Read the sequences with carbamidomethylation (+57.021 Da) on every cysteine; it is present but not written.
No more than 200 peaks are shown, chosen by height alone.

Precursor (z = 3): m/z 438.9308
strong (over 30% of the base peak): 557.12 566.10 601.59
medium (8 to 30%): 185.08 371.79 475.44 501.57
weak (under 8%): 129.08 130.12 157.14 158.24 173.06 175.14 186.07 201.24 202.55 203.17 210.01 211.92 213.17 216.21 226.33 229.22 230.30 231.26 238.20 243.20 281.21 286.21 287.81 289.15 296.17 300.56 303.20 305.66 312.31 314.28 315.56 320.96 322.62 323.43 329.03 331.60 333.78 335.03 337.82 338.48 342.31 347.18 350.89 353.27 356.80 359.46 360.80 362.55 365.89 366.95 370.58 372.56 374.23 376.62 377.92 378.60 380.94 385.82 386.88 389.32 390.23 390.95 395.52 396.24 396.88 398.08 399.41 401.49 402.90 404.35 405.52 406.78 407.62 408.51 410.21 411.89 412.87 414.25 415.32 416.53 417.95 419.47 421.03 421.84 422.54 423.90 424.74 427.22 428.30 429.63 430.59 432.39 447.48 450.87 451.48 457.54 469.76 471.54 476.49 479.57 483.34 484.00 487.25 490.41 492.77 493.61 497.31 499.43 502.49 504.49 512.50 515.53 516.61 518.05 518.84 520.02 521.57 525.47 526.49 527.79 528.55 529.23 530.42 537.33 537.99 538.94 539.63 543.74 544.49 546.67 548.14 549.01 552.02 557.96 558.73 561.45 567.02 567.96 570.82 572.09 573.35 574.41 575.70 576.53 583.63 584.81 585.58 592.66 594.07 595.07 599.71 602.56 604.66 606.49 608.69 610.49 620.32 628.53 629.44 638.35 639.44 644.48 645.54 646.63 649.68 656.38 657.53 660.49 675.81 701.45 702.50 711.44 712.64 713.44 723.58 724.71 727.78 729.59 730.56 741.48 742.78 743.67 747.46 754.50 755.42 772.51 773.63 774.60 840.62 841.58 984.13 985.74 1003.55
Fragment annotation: 404.35 = y3 +TRK; 475.44 = y4 +A; 772.51 = y7 +PTV; 386.88 = y7^2; 450.87 = y8^2 +K; 501.57 = y9^2 +T; 566.10 = y10^2 +E; 601.59 = y11^2 +A; 401.49 = y11^3; 185.08 = b2 +LA; 421.03 = b8^2; 557.12 = y10-H2O^2; 157.14 = a2; 405.52 = y3 13C; 476.49 = y4 13C; 773.63 = y7 13C
Shortlist: {"LAETKPTVATRK": "high"}
Modified residues: none | Calculated mass: 1313.7667 Da | Mass error: +2.9 ppm | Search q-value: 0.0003

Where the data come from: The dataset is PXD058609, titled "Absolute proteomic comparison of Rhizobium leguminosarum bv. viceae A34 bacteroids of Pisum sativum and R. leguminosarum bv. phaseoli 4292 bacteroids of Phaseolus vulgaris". Proteins were proteolysed with trypsin. The measurements used LTQ Orbitrap as the mass spectrometer and CID for fragmentation. Low-resolution MS/MS; allow 0.5 m/z on fragment masses.